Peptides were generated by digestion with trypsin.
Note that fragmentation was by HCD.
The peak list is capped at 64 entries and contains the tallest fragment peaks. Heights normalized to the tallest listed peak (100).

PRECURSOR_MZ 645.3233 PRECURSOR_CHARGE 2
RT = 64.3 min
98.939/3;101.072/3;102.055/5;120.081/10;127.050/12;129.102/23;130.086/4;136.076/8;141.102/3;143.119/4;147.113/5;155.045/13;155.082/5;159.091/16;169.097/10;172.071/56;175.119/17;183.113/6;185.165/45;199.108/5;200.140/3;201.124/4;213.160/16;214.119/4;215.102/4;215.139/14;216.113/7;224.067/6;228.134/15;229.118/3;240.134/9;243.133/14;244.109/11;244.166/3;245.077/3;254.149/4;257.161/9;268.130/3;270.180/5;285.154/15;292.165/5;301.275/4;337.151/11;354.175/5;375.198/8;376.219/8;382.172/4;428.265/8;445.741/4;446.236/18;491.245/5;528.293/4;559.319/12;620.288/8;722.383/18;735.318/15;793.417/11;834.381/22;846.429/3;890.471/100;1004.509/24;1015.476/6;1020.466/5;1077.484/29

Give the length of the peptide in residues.
It contains 12 residues.

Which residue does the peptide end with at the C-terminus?
Lysine, written K.

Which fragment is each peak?
ion	m/z
y1-H2O	129.102
y1-NH3	130.086
y1	147.113
W immonium	159.091
a2	185.165
y2-H2O	200.140
y2-NH3	201.124
b2	213.160
b3	270.180
y4	376.219
y5	491.245
y6	620.288
y7	735.318
y8	834.381
y9	1020.466
y10	1077.484

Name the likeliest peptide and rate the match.
VLGWVDQ[Deamidated]DGTAK (very strong)

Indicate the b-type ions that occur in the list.
b2 and b3.

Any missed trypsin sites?
No.

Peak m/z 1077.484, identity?
m/z 1077.484 is y10: the last 10 residues (GWVDQDGTAK), charge 1+.

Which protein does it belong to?
Magnesium-protoporphyrin IX methyltransferase C-terminal domain-containing protein (PANT1444_LOCUS17697, A0A7S0HX88, Phaeocystis antarctica), residues 93 to 104.